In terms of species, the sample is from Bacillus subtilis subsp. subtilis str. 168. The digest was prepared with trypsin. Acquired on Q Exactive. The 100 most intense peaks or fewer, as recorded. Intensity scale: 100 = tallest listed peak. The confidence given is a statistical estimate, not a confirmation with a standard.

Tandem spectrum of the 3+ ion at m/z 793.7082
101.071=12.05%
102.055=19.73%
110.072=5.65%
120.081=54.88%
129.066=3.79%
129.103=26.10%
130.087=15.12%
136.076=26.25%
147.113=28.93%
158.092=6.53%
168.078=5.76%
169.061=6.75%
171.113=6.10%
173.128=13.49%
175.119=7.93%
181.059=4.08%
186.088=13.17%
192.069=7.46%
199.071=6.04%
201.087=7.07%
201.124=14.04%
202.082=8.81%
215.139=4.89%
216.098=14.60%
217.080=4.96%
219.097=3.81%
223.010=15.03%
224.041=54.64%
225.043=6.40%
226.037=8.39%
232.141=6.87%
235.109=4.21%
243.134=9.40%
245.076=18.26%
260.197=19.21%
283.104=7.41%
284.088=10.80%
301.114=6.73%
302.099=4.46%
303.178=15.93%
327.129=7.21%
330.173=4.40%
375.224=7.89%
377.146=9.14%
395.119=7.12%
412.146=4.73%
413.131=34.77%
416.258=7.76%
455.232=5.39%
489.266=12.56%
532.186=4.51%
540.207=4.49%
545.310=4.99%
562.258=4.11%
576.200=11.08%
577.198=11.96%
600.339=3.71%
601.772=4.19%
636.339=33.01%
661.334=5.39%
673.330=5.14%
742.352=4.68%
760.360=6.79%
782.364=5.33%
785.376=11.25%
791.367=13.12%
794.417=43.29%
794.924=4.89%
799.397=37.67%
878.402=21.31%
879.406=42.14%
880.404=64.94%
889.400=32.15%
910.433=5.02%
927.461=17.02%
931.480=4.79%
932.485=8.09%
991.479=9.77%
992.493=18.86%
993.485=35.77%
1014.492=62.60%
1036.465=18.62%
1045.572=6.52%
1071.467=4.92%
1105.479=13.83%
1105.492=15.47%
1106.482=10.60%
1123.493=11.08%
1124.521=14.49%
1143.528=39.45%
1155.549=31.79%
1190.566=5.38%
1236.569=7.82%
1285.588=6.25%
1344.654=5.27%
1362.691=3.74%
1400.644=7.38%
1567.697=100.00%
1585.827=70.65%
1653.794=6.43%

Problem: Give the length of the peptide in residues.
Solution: Number of residues: 20.

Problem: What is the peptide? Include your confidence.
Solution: KSNTQNSEFSLESQYFNDIK, high

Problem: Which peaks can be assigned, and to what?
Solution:
101.07 Q immonium
102.06 E immonium
120.08 F immonium
129.10 y1-H2O+
130.09 y1-NH3+
136.08 Y immonium
147.11 y1+
260.20 y2+
330.17 b3+
375.22 y3+
377.15 int FND
455.23 y7-H2O++
489.27 y4+
540.21 int YFND
562.26 b10++
636.34 y5+
673.33 b6+
742.35 b7-H2O+
760.36 b7+
782.36 y6-NH3+
799.40 y6+
889.40 b8+
910.43 y7-NH3+
927.46 y7+
1014.49 y8+
1036.47 b9+
1105.49 b10-H2O+
1123.49 b10+
1143.53 y9+
1236.57 b11+

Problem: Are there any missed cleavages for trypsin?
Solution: 1 in total, after K1.

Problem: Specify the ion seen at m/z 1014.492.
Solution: Assignment for m/z 1014.492: y8+, i.e. the last 8 residues (SQYFNDIK), charge 1+.

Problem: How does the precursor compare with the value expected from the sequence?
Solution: The calculated m/z comes out at 793.7082, for an error of +0.1 ppm.

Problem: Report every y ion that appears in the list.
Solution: y1, y2, y3, y4, y5, y6, y7, y8 and y9.